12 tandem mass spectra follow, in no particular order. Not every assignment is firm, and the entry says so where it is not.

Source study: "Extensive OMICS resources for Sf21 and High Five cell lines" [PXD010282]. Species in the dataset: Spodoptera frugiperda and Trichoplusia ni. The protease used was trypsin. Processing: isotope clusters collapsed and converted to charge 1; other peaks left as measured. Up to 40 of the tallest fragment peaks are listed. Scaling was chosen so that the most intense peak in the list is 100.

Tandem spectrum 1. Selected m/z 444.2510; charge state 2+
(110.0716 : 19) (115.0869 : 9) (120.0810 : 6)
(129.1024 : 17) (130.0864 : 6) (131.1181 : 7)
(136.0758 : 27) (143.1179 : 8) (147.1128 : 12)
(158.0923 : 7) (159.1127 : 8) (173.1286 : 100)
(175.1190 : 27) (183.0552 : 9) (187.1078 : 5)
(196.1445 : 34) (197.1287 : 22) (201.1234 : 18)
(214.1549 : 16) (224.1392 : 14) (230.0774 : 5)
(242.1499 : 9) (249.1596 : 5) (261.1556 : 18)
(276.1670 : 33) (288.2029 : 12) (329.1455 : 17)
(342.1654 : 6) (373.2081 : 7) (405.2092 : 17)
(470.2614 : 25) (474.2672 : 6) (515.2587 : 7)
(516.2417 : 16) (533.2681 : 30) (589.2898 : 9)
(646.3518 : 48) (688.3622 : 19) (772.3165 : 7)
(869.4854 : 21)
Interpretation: QLLQETR (0.90)
PTMs: none | Elemental formula: C37H66N12O13 | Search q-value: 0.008
What each peak is:
158.09 y1-NH3
175.12 y1
214.15 a2
224.14 b2-H2O
242.15 b2
276.17 y2
405.21 y3
515.26 y4-H2O
516.24 y4-NH3
533.27 y4
646.35 y5

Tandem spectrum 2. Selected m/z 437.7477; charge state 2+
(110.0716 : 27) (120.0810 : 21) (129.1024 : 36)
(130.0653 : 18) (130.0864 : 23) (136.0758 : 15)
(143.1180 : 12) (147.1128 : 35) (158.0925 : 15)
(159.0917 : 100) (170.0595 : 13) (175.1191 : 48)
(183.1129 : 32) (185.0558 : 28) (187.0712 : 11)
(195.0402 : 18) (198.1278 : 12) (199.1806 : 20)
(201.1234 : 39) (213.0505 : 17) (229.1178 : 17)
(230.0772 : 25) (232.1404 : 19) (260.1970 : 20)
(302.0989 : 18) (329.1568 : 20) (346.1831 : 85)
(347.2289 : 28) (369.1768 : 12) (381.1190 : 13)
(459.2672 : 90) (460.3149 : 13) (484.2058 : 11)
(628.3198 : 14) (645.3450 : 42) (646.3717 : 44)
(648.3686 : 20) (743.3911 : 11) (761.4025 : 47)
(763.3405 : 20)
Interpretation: LDGELSLK (0.98)
PTMs: none | Elemental formula: C38H67N9O14 | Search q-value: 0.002
What each peak is:
129.10 y1-H2O
130.09 y1-NH3
147.11 y1
201.12 a2
229.12 b2
260.20 y2
302.10 int. DGE
347.23 y3
460.31 y4
646.37 y6
743.39 y7-H2O
761.40 y7

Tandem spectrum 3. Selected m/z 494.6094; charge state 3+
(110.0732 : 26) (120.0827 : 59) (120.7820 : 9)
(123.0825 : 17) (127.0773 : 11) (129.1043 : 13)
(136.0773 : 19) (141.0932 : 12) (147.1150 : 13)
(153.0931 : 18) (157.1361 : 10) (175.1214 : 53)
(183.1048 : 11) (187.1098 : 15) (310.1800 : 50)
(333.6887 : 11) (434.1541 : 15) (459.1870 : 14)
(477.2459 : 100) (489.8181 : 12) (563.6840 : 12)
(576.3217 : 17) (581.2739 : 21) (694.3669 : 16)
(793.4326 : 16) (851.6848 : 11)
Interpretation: none found

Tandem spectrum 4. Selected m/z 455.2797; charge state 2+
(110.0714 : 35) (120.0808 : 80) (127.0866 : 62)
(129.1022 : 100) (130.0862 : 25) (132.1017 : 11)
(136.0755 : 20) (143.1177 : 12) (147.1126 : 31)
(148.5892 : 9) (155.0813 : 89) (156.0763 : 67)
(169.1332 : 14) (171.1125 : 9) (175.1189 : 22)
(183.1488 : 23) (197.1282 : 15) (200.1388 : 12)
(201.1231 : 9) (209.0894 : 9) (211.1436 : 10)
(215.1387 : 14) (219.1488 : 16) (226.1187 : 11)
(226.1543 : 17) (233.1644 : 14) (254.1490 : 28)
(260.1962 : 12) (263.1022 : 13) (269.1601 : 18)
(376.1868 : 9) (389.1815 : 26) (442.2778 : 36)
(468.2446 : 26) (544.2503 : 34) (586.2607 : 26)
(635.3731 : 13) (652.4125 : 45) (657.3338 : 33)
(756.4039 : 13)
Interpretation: unassigned

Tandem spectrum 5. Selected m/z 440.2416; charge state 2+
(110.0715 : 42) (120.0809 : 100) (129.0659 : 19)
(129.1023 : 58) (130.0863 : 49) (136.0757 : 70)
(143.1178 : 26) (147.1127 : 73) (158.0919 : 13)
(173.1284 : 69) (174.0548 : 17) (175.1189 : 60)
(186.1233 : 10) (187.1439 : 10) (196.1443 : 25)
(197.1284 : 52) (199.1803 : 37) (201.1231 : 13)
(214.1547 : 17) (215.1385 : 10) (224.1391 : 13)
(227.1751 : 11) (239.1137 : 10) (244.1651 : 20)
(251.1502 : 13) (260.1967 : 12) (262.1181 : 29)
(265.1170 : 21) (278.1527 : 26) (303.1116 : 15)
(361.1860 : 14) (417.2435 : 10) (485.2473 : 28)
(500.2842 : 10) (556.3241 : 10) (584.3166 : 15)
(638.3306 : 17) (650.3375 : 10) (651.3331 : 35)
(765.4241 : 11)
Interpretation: QIFNVMK (0.65)
What each peak is:
120.08 immonium F
129.10 y1-H2O
130.09 y1-NH3
147.11 y1
214.15 a2
224.14 b2-H2O
278.15 y2
361.19 int. FNV
485.25 b4-H2O
584.32 b5-H2O
638.33 y5

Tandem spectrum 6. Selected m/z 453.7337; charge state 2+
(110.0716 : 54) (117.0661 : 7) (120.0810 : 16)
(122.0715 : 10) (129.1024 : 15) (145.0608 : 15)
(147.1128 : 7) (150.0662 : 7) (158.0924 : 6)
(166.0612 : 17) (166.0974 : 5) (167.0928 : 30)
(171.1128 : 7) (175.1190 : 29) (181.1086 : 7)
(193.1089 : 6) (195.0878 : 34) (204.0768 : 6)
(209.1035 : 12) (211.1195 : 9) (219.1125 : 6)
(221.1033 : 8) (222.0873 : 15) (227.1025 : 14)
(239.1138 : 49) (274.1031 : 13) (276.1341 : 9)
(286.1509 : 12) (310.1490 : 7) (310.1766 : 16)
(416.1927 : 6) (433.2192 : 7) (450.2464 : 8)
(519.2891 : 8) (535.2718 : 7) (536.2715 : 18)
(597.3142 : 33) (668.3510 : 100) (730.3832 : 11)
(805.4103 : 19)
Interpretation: THAFFQR (0.95)
PTMs: none | Elemental formula: C42H59N13O10 | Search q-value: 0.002
What each peak is:
110.07 immonium H
120.08 immonium F
158.09 y1-NH3
175.12 y1
181.11 int. HA-CO
209.10 int. HA
211.12 a2
219.11 int. AF
221.10 b2-H2O
239.11 b2
276.13 int. FQ
286.15 y2-NH3
310.15 b3
433.22 y3-NH3
450.25 y3
597.31 y4
668.35 y5
805.41 y6

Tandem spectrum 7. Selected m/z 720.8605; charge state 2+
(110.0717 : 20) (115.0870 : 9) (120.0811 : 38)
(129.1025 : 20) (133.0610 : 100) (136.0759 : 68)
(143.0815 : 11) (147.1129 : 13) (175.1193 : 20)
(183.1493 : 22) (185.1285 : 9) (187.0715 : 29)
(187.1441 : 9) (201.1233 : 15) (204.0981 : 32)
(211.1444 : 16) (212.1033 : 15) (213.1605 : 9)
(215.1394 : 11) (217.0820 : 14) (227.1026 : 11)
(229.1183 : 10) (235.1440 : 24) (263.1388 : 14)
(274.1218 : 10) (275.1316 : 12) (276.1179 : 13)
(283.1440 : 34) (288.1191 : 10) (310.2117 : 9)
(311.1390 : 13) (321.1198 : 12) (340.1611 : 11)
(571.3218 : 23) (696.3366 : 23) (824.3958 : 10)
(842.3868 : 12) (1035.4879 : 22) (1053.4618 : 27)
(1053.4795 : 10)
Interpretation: not identified

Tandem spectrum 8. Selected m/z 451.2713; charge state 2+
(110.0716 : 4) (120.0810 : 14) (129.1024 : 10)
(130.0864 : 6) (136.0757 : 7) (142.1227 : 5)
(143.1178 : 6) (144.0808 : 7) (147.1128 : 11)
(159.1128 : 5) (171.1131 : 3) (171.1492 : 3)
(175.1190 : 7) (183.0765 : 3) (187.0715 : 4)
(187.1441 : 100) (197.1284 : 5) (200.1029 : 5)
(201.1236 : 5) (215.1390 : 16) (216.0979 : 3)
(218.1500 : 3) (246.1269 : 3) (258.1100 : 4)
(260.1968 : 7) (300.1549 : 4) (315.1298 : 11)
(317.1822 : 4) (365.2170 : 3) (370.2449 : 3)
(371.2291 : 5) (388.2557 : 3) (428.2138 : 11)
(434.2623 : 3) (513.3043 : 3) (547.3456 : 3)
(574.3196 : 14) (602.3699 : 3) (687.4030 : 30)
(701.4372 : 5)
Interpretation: TILGEQLK (0.90)
PTMs: none | Elemental formula: C40H72N10O13 | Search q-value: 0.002
What each peak is:
129.10 y1-H2O
130.09 y1-NH3
143.12 int. LG-CO
147.11 y1
171.11 int. LG
187.07 int. GE
187.14 a2
197.13 b2-H2O
215.14 b2
258.11 int. EQ
260.20 y2
300.15 int. LGE
315.13 int. GEQ
370.24 y3-H2O
371.23 y3-NH3
388.26 y3
428.21 int. LGEQ
574.32 y5
687.40 y6

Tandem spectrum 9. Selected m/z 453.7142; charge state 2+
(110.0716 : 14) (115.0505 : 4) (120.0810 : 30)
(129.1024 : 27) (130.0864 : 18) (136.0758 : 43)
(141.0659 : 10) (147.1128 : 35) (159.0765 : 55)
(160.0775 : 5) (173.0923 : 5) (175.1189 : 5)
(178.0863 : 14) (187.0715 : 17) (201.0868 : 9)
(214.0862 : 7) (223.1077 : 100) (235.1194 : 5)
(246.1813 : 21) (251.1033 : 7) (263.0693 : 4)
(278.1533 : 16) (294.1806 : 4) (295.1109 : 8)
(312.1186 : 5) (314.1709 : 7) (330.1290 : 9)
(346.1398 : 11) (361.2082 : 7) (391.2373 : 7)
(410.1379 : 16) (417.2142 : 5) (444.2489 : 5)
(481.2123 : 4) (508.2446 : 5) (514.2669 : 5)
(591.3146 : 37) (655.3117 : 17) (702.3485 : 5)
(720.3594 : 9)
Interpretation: DAEAELMK (0.90)
PTMs: none | Elemental formula: C37H63N9O15S | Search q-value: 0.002
What each peak is:
129.10 y1-H2O
130.09 y1-NH3
147.11 y1
159.08 a2
187.07 b2
278.15 y2
312.12 int. EAE-H2O
314.17 int. AEL
330.13 int. EAE
391.24 y3
591.31 y5
702.35 y6-H2O
720.36 y6

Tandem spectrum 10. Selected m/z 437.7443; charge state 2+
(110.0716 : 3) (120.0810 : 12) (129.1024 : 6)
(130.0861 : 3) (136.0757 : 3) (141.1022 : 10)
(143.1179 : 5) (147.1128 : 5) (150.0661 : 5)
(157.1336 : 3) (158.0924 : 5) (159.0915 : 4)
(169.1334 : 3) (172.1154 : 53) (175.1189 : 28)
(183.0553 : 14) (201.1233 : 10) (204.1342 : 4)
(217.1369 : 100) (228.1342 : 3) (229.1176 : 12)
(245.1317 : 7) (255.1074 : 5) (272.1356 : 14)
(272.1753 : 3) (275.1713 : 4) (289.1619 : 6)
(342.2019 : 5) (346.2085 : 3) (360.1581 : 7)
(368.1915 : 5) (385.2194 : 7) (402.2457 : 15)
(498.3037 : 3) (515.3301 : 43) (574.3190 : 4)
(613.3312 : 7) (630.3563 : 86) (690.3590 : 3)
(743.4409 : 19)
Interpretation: MIDILNR (0.95)
PTMs: none | Elemental formula: C37H67N11O11S | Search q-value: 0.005
What each peak is:
158.09 y1-NH3
175.12 y1
201.12 int. ID-CO
217.14 a2
228.13 int. LN
229.12 int. ID
245.13 b2
272.14 y2-NH3
289.16 y2
342.20 int. IDI
360.16 b3
385.22 y3-NH3
402.25 y3
498.30 y4-NH3
515.33 y4
613.33 y5-NH3
630.36 y5
743.44 y6

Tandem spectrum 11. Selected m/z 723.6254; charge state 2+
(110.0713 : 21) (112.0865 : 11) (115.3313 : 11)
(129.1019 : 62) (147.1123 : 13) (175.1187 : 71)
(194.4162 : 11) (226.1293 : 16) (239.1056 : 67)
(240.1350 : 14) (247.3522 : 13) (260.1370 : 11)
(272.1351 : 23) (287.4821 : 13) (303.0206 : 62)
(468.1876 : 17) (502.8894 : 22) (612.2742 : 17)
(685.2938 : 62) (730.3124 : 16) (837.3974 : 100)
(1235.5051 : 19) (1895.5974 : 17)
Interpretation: none found

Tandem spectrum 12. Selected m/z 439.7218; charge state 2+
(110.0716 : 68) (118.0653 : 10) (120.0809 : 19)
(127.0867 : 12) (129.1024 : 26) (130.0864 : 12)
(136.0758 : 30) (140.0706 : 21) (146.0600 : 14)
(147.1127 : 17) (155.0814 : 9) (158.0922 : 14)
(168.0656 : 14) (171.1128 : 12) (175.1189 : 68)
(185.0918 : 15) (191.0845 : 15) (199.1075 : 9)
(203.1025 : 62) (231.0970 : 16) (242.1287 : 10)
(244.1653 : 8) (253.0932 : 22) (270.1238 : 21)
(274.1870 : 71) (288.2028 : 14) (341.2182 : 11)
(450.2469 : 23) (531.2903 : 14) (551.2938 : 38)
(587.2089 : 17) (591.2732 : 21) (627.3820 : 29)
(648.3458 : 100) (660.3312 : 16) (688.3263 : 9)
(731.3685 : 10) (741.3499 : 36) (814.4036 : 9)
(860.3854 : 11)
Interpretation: TEPTFQR (0.60)
What each peak is:
120.08 immonium F
158.09 y1-NH3
175.12 y1
203.10 a2
231.10 b2
450.25 y3
551.29 y4
648.35 y5